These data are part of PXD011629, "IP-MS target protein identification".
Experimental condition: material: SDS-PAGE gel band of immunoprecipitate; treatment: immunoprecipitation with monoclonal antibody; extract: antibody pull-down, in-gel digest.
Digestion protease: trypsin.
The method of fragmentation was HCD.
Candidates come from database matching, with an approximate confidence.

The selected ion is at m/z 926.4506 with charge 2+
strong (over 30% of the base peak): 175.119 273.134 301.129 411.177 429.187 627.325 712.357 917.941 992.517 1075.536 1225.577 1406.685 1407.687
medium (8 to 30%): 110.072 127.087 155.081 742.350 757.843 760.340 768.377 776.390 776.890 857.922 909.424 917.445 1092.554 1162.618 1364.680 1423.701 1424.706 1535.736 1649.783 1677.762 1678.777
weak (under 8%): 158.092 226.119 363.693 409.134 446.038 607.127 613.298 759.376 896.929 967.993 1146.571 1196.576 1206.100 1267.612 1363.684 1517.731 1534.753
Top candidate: HYQPYAPPRDFAAYR
Reliability: firm
Elemental formula: C87H118N24O22 | Calculated monoisotopic mass: 1850.8853 Da | Precursor error: +0.8 ppm | Share of listed intensity explained: 77% | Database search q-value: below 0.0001 | From protein: T-cell-specific surface glycoprotein CD28 (CD28, P10747) | Observed mass: 1850.887 Da
Assignments: [(627.33, "y5"), (411.18, "b3-H2O"), (917.94, "prec-NH3^2+"), (175.12, "y1"), (301.13, "b2"), (1225.58, "b10"), (429.19, "b3"), (1407.69, "y12-NH3 iso1"), (1406.69, "y12-NH3"), (1075.54, "y9-NH3"), (712.36, "y12^2+"), (273.13, "a2"), (760.34, "b6"), (776.89, "y13^2+ iso1"), (1092.55, "y9"), (917.45, "prec-H2O^2+"), (110.07, "H immonium"), (776.39, "y13^2+"), (1649.78, "a14"), (1424.71, "y12 iso1"), (1677.76, "b14"), (742.35, "y6"), (857.92, "y14^2+"), (1423.70, "y12"), (1146.57, "y10-NH3"), (1534.75, "y13-NH3"), (158.09, "y1-NH3"), (226.12, "internal-QP"), (613.30, "b10^2+")]